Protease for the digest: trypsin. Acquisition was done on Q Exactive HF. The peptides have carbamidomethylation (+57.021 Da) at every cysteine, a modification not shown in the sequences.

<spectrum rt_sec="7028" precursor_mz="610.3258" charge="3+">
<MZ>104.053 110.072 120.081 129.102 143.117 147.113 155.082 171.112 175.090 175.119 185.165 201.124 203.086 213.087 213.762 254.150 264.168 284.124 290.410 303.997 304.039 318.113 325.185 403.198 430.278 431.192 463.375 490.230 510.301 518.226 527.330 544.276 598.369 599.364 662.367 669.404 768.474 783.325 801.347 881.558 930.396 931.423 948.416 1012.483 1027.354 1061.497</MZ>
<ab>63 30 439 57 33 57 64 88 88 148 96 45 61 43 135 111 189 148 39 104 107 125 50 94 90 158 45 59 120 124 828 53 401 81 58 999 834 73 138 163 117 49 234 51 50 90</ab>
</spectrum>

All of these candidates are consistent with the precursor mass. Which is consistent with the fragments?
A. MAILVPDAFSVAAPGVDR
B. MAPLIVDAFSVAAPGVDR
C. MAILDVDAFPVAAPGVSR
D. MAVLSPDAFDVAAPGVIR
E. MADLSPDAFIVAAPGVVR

E
Compare the matched b and y ions: 2 for A, 2 for B, 3 for C, 2 for D and 15 for E.

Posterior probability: 0.99
Annotation:
175.119,y1
430.278,y4
527.330,y5
264.168,y5^2
598.369,y6
669.404,y7
768.474,y8
881.558,y9
203.086,b2
318.113,b3
431.192,b4
518.226,b5
801.347,b8
948.416,b9
1061.497,b10
510.301,y5-NH3
930.396,b9-H2O
175.090,a2
403.198,a4
490.230,a5
143.117,int. VA-CO
155.082,int. PG
171.112,int. VA
201.124,int. LS
213.087,int. PD
254.150,int. PGV
284.124,int. PDA
325.185,int. APGV
544.276,int. PDAFI
104.053,immonium M
120.081,immonium F